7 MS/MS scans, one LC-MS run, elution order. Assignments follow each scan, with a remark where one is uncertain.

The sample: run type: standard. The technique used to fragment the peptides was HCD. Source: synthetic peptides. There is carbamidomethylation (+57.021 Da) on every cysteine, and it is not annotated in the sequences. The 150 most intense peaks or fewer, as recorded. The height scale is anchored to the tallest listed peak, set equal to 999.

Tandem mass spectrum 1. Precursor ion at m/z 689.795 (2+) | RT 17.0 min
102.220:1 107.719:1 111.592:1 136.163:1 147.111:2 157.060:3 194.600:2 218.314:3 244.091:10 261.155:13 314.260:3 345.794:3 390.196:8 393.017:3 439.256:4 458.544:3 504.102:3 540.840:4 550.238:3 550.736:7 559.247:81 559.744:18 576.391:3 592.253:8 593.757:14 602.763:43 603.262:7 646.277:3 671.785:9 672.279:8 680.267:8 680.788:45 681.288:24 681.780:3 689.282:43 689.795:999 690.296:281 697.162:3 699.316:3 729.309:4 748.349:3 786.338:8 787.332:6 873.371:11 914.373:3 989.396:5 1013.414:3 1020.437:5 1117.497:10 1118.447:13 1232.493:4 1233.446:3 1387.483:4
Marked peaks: 689.795 prec(2+), 690.296 prec(2+) 13C, 559.247 y10(2+), 680.788 prec-H2O(2+), 602.763 y11(2+), 681.288 prec-H2O(2+) 13C, 559.744 y10(2+) 13C, 593.757 y11-H2O(2+), 261.155 y2, 1118.447 b11, 873.371 y8, 1117.497 y10, 244.091 b3-H2O, 390.196 y3, 786.338 y7, 592.253 y5, 603.262 y11(2+) 13C, 550.736 y10-NH3(2+), 1020.437 y9, 989.396 b10, 1232.493 b12, 729.309 y6, 646.277 y12(2+), 550.238 y10-H2O(2+), 157.060 b2-H2O, 147.111 y1
Sequence: SSSPFSGHSDENK
Match confidence: 99%
Next best: nothing close

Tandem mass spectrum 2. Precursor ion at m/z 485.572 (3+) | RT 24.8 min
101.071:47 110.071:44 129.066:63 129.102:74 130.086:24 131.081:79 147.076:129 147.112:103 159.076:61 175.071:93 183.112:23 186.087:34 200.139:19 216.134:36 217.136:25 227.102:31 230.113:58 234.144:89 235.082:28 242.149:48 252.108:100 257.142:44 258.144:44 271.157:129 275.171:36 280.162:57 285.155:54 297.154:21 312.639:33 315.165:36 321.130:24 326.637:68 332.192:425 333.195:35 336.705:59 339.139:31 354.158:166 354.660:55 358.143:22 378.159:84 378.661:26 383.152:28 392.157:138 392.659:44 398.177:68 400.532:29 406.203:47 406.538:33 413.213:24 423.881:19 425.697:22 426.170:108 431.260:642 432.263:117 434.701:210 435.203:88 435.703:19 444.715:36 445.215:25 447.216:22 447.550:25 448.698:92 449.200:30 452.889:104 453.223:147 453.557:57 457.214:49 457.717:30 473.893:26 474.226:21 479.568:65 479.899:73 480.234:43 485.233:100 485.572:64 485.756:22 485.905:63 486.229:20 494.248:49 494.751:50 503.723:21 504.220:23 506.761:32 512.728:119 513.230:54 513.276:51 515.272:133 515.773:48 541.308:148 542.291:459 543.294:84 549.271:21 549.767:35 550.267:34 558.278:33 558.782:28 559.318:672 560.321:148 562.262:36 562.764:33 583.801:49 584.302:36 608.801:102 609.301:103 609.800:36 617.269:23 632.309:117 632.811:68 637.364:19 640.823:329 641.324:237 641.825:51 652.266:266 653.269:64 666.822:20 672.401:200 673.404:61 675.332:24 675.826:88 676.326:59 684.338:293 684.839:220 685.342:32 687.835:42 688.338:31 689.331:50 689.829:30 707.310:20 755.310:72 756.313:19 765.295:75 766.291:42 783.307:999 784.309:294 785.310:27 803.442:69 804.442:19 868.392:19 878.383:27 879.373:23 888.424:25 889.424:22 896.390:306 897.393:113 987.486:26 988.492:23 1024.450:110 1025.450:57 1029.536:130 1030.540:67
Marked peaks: 783.307 b7, 559.318 y5, 431.260 y4, 542.291 y5-NH3, 332.192 y3, 640.823 y11(2+), 896.390 b8, 784.309 b7 13C, 684.338 y12(2+), 652.266 b6, 641.324 y11(2+) 13C, 684.839 y12(2+) 13C, 672.401 y6, 560.321 y5 13C, 392.157 b7(2+), 515.272 y9(2+), 1029.536 y9, 147.076 a2, 512.728 b9(2+), 432.263 y4 13C, 632.309 y11-NH3(2+), 897.393 b8 13C, 1024.450 b9, 426.170 b4, 147.112 y1, 252.108 internal NH, 175.071 b2, 448.698 b8(2+), 675.826 y12-NH3(2+), 543.294 y5-NH3 13C, 765.295 b7-H2O, 129.102 y1-H2O, 479.899 prec-NH3(3+), 755.310 a7, 803.442 y7, 632.811 y11-NH3(2+) 13C, 326.637 b6(2+), 398.177 a4, 1030.540 y9 13C, 479.568 prec-H2O(3+), 485.572 prec(3+), 653.269 b6 13C, 485.905 prec(3+) 13C, 673.404 y6 13C, 676.326 y12-NH3(2+) 13C, 336.705 y6(2+), 1025.450 b9 13C, 280.162 y5(2+), 285.155 internal QVG, 513.230 b9(2+) 13C, 641.825 y11(2+) 13C2, 583.801 y10(2+), 242.149 internal IQ, 515.773 y9(2+) 13C, 101.071 immonium Q, 392.659 b7(2+) 13C, 110.071 immonium H, 480.234 prec-NH3(3+) 13C, 584.302 y10(2+) 13C, 216.134 y4(2+), 562.262 b10(2+), 275.171 y2, 315.165 y3-NH3, 333.195 y3 13C, 186.087 internal GQ, 562.764 b10(2+) 13C, 685.342 y12(2+) 13C2, 506.761 y9-NH3(2+), 339.139 internal SNH, 227.102 internal PE, 449.200 b8(2+) 13C, 383.152 b7-H2O(2+), 785.310 b7 13C2, 878.383 b8-H2O, 130.086 y1-NH3, 413.213 internal QVGQ, 321.130 internal SNH-H2O, 675.332 y12-H2O(2+), 504.220 b9-NH3(2+), 358.143 internal PEM, 503.723 b9-H2O(2+), 756.313 a7 13C, 868.392 a8, 804.442 y7 13C
Sequence: SSNHPEMIQVGQK
Match confidence: 99%
Next best: nothing close

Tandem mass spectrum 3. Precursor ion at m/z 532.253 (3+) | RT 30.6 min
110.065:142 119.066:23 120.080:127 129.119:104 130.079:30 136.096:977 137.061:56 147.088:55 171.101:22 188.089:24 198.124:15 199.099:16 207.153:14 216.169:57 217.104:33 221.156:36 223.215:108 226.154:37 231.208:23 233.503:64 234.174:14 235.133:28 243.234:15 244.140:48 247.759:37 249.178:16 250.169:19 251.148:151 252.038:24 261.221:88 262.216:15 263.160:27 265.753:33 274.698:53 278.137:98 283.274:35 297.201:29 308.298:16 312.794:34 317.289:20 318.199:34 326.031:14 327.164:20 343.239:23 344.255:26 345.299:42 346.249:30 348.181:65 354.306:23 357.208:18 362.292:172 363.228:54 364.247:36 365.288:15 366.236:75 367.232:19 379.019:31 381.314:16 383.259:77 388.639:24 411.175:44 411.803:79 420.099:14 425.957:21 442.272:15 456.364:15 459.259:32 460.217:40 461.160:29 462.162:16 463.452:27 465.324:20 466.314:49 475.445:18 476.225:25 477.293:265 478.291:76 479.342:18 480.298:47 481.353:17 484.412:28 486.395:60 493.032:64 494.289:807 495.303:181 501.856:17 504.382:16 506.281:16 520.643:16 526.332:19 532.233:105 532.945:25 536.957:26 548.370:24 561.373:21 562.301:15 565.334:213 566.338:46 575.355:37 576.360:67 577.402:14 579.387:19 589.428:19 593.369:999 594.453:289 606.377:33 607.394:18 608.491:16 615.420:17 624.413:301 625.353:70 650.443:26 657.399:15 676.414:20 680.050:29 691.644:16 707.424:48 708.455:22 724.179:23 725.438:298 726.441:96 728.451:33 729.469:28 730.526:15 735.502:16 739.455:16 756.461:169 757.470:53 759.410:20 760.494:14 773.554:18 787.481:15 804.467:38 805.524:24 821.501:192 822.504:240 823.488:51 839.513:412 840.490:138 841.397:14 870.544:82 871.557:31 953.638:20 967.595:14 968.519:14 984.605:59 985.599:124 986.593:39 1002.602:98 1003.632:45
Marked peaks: 251.148 b2, 120.080 immonium F, 476.225 b4-H2O
Sequence: HIDQVYNTFDTNK
Match confidence: 60%
Next best: nothing close

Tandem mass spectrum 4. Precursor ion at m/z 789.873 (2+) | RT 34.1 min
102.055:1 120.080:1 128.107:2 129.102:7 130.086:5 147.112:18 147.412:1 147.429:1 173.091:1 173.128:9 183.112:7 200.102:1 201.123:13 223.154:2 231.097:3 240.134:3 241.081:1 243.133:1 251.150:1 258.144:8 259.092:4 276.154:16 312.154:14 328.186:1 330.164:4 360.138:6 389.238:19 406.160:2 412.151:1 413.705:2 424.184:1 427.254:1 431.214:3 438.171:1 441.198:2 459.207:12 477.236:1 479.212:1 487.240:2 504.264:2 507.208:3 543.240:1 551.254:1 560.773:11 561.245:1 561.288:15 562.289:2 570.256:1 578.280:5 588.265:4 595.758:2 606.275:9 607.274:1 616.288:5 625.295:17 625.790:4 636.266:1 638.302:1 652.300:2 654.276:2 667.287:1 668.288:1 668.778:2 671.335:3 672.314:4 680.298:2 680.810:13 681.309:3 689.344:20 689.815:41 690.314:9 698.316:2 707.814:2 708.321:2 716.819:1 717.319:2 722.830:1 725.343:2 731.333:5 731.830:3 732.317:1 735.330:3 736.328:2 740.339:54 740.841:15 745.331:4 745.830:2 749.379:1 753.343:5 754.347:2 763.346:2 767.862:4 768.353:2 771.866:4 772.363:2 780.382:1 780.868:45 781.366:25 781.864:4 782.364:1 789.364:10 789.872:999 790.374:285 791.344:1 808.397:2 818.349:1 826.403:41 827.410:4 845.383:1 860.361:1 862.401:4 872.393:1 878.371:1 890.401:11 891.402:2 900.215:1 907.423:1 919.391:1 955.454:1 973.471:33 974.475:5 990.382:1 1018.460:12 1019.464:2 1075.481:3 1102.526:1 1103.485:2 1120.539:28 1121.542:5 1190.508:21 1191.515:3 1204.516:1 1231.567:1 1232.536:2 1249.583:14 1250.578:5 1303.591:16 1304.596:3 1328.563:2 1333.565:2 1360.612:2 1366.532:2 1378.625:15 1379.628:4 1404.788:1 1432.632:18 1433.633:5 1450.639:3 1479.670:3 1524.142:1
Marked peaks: 789.872 prec(2+), 790.374 prec(2+) 13C, 740.339 y12(2+), 780.868 prec-H2O(2+), 689.815 y11(2+), 826.403 y7, 973.471 y8, 1120.539 y9, 781.366 prec-H2O(2+) 13C, 1190.508 b10, 689.344 y6, 389.238 y3, 147.112 y1, 1432.632 b12, 625.295 y10(2+), 1303.591 b11, 276.154 y2, 1378.625 y11, 740.841 y12(2+) 13C, 561.288 y5, 1249.583 y10, 312.154 b3-H2O, 680.810 y11-H2O(2+), 201.123 b2, 459.207 b4, 1018.460 b8, 560.773 y9(2+), 890.401 b7, 606.275 b5, 690.314 y11(2+) 13C, 173.128 a2, 258.144 y2-H2O, 183.112 b2-H2O, 129.102 y1-H2O, 360.138 internal TEE, 974.475 y8 13C, 616.288 y10-H2O(2+), 753.343 b6, 1121.542 y9 13C, 1250.578 y10 13C, 130.086 y1-NH3, 731.333 y12-H2O(2+), 578.280 a5, 1433.633 b12 13C, 672.314 y6-NH3, 862.401 a7, 259.092 internal EE, 330.164 b3, 827.410 y7 13C, 1379.628 y11 13C, 781.864 prec-H2O(2+) 13C2, 588.265 b5-H2O, 231.097 internal TE, 735.330 b6-H2O, 1191.515 b10 13C, 671.335 y6-H2O, 431.214 a4, 507.208 internal TEEF, 1479.670 y12, 731.830 y12-H2O(2+) 13C, 1075.481 b9, 1304.596 b11 13C, 681.309 y11-H2O(2+) 13C, 504.264 y4, 406.160 internal EEF, 595.758 b10(2+), 736.328 b6-H2O 13C, 441.198 b4-H2O, 808.397 y7-H2O, 1360.612 y11-H2O, 1019.464 b8 13C, 487.240 y8(2+), 725.343 a6, 413.705 y7(2+), 708.321 b12-H2O(2+) 13C, 562.289 y5 13C, 707.814 b12-H2O(2+), 891.402 b7 13C, 652.300 b11(2+), 754.347 b6 13C, 717.319 b12(2+) 13C, 716.819 b12(2+), 1231.567 y10-H2O, 438.171 internal HQGD, 102.055 immonium E, 872.393 b7-H2O, 241.081 internal EE-H2O, 955.454 y8-H2O, 607.274 b5 13C, 1102.526 y9-H2O, 120.080 immonium F, 424.184 internal EFF, 243.133 internal IE, 782.364 prec-H2O(2+) 13C3, 561.245 internal EFFH
Sequence: VTEEFFHQGDIEK
Match confidence: 99%
Next best: nothing close

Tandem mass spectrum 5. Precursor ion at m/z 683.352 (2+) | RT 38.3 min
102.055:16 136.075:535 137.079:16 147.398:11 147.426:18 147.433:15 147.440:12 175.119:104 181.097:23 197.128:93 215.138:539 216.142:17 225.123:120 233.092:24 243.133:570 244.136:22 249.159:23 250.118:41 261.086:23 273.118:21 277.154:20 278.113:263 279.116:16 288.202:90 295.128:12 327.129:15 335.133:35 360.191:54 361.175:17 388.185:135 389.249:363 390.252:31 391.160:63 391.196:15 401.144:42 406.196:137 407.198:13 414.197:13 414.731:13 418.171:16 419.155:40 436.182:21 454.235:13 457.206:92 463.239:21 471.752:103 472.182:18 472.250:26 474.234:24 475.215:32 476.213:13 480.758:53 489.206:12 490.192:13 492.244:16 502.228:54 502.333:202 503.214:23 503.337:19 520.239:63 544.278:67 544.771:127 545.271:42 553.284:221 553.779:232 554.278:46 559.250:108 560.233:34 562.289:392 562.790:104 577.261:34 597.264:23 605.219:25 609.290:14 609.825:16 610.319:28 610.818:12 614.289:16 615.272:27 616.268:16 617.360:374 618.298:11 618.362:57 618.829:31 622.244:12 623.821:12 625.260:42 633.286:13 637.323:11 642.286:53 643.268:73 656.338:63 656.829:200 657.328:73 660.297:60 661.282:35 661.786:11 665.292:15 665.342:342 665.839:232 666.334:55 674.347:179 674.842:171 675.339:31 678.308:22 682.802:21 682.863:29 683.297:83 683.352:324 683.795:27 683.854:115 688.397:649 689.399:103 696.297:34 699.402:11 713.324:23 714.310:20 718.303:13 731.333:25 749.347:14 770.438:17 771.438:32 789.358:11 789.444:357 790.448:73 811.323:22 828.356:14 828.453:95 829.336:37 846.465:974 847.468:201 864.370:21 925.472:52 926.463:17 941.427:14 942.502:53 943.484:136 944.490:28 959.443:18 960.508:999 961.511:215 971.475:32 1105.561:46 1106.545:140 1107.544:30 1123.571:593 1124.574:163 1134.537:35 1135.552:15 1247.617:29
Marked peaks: 960.508 y9, 846.465 y8, 688.397 y6, 1123.571 y10, 243.133 b2, 215.138 a2, 136.075 immonium Y, 562.289 y10(2+), 617.360 y5, 389.249 y3, 789.444 y7, 683.352 prec(2+), 278.113 internal YN, 553.779 y10-NH3(2+), 553.284 y10-H2O(2+), 961.511 y9 13C, 502.333 y4, 847.468 y8 13C, 674.347 prec-H2O(2+), 1124.574 y10 13C, 1106.545 y10-NH3, 406.196 b3, 943.484 y9-NH3, 388.185 b3-H2O, 225.123 b2-H2O, 683.854 prec(2+) 13C, 559.250 b5-H2O, 175.119 y1, 562.790 y10(2+) 13C, 471.752 y9-H2O(2+), 689.399 y6 13C, 828.453 y8-H2O, 288.202 y2, 790.448 y7 13C, 520.239 b4, 660.297 b6-H2O, 618.362 y5 13C, 502.228 b4-H2O, 942.502 y9-H2O, 480.758 y9(2+), 1105.561 y10-H2O, 554.278 y10-NH3(2+) 13C, 250.118 internal YN-CO, 661.282 b6-NH3, 335.133 internal YNG, 577.261 b5, 560.233 b5-NH3, 771.438 y7-H2O, 390.252 y3 13C, 618.829 y11(2+), 1107.544 y10-NH3 13C, 944.490 y9-NH3 13C, 610.319 y11-NH3(2+), 472.250 y9-H2O(2+) 13C, 731.333 b7-H2O, 249.159 internal LY-CO, 503.214 b4-NH3, 244.136 b2 13C, 678.308 b6, 436.182 internal YNGT, 864.370 b8, 273.118 internal NGT, 277.154 internal LY, 503.337 y4 13C, 959.443 b9-H2O, 216.142 a2 13C, 279.116 internal YN 13C, 102.055 a1, 137.079 immonium Y 13C, 609.825 y11-H2O(2+), 492.244 a4, 391.196 internal LYN, 749.347 b7, 407.198 b3 13C, 414.731 y8-H2O(2+), 610.818 y11-NH3(2+) 13C
Sequence: ELYNGTADITLR
Match confidence: 99%
Next best: nothing close

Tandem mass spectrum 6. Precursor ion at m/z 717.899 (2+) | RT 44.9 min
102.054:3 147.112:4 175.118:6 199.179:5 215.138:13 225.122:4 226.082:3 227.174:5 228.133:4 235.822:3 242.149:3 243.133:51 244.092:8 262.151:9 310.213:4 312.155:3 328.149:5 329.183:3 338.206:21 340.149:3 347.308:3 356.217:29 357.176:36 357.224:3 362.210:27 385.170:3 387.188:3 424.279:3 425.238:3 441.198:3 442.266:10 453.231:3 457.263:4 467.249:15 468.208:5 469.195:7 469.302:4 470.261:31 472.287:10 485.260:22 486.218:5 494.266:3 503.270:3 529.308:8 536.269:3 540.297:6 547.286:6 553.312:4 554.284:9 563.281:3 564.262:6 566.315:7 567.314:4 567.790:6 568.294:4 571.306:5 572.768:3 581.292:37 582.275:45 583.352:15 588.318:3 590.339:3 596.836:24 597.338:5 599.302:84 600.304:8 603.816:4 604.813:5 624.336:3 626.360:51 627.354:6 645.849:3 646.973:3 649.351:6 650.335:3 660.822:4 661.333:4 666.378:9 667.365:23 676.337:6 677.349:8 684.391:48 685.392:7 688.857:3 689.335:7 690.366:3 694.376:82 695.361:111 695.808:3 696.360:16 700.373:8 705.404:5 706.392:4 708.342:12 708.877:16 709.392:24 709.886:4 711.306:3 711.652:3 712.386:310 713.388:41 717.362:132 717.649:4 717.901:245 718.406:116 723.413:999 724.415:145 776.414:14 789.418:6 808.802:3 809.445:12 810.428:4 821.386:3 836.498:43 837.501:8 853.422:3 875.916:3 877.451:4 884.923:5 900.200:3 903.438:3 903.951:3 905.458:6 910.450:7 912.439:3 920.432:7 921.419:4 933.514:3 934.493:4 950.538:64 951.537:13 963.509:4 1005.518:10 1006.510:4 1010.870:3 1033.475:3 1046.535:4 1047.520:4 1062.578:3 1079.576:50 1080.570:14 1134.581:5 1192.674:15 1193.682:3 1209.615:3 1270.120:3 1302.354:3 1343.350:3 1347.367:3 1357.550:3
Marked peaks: 723.413 y7, 712.386 b6, 717.901 prec(2+), 724.415 y7 13C, 718.406 prec(2+) 13C, 695.361 b6-NH3, 599.302 b5, 694.376 b6-H2O, 950.538 y9, 626.360 y6, 243.133 b2, 1079.576 y10, 684.391 a6, 582.275 b5-NH3, 836.498 y8, 713.388 b6 13C, 581.292 b5-H2O, 357.176 internal LEN, 470.261 internal LLEN, 356.217 b3, 362.210 y7(2+), 709.392 prec-NH3(2+), 596.836 y11(2+), 485.260 b4, 338.206 b3-H2O, 696.360 b6-NH3 13C, 1192.674 y11, 467.249 b4-H2O, 1080.570 y10 13C, 951.537 y9 13C, 215.138 a2, 809.445 b7, 472.287 y4, 262.151 y2, 529.308 y5, 244.092 internal EN, 600.304 b5 13C, 837.501 y8 13C, 685.392 a6 13C, 175.118 y1, 540.297 y10(2+), 199.179 internal LL-CO, 597.338 y11(2+) 13C, 571.306 a5, 705.404 y7-H2O, 227.174 internal LL, 228.133 internal NI, 706.392 y7-NH3, 963.509 b9, 225.122 b2-H2O, 457.263 a4, 1193.682 y11 13C, 933.514 y9-NH3, 102.054 a1, 588.318 y11-NH3(2+), 357.224 y3-H2O, 226.082 internal EN-H2O
Sequence: ELLENIPPGPLSR
Match confidence: 99%
Next best: nothing close

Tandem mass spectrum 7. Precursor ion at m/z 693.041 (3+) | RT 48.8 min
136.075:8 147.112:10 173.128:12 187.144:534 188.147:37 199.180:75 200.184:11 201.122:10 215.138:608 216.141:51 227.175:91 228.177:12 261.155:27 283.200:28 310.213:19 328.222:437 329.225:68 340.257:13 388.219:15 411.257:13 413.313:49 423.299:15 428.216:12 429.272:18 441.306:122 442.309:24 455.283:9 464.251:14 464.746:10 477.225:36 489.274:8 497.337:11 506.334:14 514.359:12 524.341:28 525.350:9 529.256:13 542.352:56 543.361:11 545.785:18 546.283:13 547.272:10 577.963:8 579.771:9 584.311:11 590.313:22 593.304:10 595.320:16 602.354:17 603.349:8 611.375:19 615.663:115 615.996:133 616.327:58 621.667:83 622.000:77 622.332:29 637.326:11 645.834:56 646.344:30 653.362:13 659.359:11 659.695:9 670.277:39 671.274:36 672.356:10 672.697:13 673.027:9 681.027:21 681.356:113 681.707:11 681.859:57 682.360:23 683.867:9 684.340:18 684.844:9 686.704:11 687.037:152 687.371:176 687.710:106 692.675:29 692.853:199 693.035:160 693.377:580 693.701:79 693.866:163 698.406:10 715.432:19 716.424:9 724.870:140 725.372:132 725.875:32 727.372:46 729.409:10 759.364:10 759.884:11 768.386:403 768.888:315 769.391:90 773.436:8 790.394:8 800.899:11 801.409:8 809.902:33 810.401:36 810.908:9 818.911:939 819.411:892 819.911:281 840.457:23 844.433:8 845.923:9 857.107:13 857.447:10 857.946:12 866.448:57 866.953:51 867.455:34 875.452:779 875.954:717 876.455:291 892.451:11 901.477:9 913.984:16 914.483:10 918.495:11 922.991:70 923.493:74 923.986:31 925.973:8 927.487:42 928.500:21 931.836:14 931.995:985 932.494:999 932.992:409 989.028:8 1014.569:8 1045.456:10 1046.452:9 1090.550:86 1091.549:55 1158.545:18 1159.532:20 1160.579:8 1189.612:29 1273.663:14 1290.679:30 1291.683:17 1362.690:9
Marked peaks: 932.494 y18(2+) 13C, 931.995 y18(2+), 818.911 y16(2+), 819.411 y16(2+) 13C, 875.452 y17(2+), 875.954 y17(2+) 13C, 215.138 b2, 187.144 a2, 328.222 b3, 932.992 y18(2+) 13C2, 768.386 y15(2+), 768.888 y15(2+) 13C, 876.455 y17(2+) 13C2, 819.911 y16(2+) 13C2, 687.371 prec-H2O(3+) 13C, 687.037 prec-H2O(3+), 724.870 y14(2+), 725.372 y14(2+) 13C, 441.306 b4, 681.356 y13(2+), 687.710 prec-H2O(3+) 13C2, 227.175 internal LL, 769.391 y15(2+) 13C2, 1090.550 y10, 621.667 y18(3+), 622.000 y18(3+) 13C, 199.180 internal LL-CO, 923.493 y18-H2O(2+) 13C, 922.991 y18-H2O(2+), 329.225 b3 13C, 866.448 y17-H2O(2+), 681.859 y13(2+) 13C, 645.834 y12(2+), 542.352 b5, 1091.549 y10 13C, 216.141 b2 13C, 866.953 y17-H2O(2+) 13C, 413.313 a4, 727.372 y7, 927.487 y9, 188.147 a2 13C, 477.225 y5, 810.401 y16-NH3(2+), 867.455 y17-H2O(2+) 13C2, 809.902 y16-H2O(2+), 725.875 y14(2+) 13C2, 622.332 y18(3+) 13C2, 1189.612 y11, 524.341 b5-H2O, 261.155 y3, 442.309 b4 13C, 682.360 y13(2+) 13C2, 840.457 y8, 590.313 y6, 310.213 b3-H2O, 611.375 b6-H2O, 423.299 b4-H2O, 464.251 y9(2+), 340.257 internal LLL, 514.359 a5, 228.177 internal LL 13C, 173.128 internal TV-CO, 200.184 internal LL-CO 13C, 543.361 b5 13C, 637.326 y12-NH3(2+), 659.359 y19(3+), 698.406 b7-H2O, 147.112 y1, 672.356 y13-H2O(2+), 201.122 internal TV, 716.424 b7, 810.908 y16-NH3(2+) 13C, 659.695 y19(3+) 13C, 136.075 immonium Y
Sequence: TLLLTSSATVYSIHISEGGK
Match confidence: 99%
Next best: nothing close